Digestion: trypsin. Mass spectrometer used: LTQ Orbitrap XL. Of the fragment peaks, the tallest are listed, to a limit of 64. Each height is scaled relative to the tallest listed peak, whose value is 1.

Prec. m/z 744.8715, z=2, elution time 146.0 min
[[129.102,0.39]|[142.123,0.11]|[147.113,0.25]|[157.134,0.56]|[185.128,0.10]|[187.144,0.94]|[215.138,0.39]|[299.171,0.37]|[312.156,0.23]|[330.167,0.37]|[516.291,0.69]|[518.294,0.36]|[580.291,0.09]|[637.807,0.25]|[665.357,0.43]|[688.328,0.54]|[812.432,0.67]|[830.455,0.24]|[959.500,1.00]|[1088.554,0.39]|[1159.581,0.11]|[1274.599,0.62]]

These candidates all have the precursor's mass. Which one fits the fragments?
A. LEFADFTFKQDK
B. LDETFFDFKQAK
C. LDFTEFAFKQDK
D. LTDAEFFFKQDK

D, that is, LTDAEFFFKQDK.

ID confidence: 99%
Annotated peaks: 129.102 [y1-18] | 147.113 [y1] | 187.144 [a2] | 215.138 [b2] | 312.156 [b3-18] | 330.167 [b3] | 518.294 [y4] | 580.291 [y9^2+] | 637.807 [y10^2+] | 665.357 [y5] | 688.328 [y11^2+] | 812.432 [y6] | 959.500 [y7] | 1088.554 [y8] | 1159.581 [y9] | 1274.599 [y10]